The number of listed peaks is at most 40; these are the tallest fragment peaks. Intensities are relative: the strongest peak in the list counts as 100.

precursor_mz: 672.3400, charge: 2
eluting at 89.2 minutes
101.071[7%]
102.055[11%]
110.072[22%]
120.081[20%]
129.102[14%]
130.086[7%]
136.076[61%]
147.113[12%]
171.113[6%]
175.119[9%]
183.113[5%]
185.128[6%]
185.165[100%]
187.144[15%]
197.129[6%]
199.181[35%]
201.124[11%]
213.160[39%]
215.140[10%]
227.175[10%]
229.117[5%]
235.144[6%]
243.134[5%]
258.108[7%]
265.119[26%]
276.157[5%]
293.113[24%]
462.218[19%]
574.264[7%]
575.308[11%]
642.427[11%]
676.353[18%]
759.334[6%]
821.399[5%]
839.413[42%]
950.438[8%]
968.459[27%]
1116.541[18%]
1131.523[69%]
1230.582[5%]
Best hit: LVYEYTLGEEK
Estimated probability: 0.99
Modifications: none
Mass error: -0.1 ppm
Neutral mass: 1342.665 Da
Order not fixed by the main ion series: G8-E9
Peak assignments:
  102.055 imm. E
  129.102 y1-H2O+
  130.086 y1-NH3+
  136.076 imm. Y
  147.113 y1+
  171.113 internal LG
  185.165 a2+
  187.144 internal TL-CO
  197.129 internal TL-H2O
  213.160 b2+
  215.140 internal TL
  265.119 internal YT
  276.157 y2+
  293.113 internal YE
  462.218 y4+
  575.308 y5+
  676.353 y6+
  821.399 y7-H2O+
  839.413 y7+
  950.438 y8-H2O+
  968.459 y8+
  1131.523 y9+
  1230.582 y10+

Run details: Taxonomy: Homo sapiens. Fragmentation used: HCD.